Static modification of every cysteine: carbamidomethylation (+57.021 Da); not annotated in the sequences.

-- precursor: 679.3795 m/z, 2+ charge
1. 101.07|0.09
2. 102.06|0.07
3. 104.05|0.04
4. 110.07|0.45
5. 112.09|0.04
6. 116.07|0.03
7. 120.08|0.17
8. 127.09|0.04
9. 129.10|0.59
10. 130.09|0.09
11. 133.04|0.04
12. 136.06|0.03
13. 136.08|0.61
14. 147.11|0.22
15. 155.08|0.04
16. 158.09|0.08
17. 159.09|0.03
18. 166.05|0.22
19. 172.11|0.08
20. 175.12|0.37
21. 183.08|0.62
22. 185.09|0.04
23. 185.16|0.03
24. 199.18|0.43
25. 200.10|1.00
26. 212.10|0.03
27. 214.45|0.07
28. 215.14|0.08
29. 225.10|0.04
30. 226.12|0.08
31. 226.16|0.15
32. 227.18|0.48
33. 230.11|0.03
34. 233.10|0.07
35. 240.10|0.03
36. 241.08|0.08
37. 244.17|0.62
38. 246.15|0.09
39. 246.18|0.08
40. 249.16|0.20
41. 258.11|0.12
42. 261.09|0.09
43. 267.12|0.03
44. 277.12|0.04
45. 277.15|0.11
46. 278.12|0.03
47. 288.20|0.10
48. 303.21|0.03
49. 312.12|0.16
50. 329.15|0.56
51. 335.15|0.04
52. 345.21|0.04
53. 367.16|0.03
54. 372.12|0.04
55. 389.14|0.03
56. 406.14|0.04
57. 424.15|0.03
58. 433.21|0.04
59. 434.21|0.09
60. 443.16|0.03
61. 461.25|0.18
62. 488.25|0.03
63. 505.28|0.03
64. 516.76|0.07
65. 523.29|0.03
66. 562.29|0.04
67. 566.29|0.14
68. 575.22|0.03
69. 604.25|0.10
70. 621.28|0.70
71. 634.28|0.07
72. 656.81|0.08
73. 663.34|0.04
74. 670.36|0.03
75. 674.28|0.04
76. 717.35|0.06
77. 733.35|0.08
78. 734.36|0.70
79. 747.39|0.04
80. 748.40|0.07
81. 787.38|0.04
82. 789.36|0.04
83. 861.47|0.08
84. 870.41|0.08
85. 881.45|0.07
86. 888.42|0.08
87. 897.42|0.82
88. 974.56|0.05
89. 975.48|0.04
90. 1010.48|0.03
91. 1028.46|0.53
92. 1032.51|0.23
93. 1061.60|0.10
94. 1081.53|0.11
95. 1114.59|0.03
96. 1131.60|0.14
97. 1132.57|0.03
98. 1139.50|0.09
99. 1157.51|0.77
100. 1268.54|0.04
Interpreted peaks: 147.11 -> y1; 244.17 -> y2; 345.21 -> y3; 733.35 -> y6; 975.48 -> y8; 488.25 -> y8^2; 1032.51 -> y9; 516.76 -> y9^2; 1131.60 -> y10; 566.29 -> y10^2; 227.18 -> b2; 1114.59 -> b10; 129.10 -> y1-H2O; 130.09 -> y1-NH3; 226.16 -> y2-H2O; 199.18 -> a2; 670.36 -> precursor-H2O^2; 133.04 -> Imm-C(cam)
Plausible peptides: {"LLVGNKCDLTPK": "near certain, 99%"}
Chemical formula: C59H104N16O18S | Calculated mass: 1356.7435 Da | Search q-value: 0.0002 | Species: Dreissena polymorpha | Neutral mass: 1356.744 Da | Stretches of unproven order: N5-K6, C7-L9
Probable second peptide in the scan: AQEMYICNTAR, charge 2, m/z 678.80; its peaks: 175.12 -> y1; 200.10 -> b2; 246.15 -> y2; 329.15 -> b3; 461.25 -> y4; 621.28 -> y5; 734.36 -> y6; 897.42 -> y7; 1028.46 -> y8; 1157.51 -> y9

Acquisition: Sample organism: Dreissena polymorpha. The protease used was trypsin. What were the spectra measured on? Q Exactive.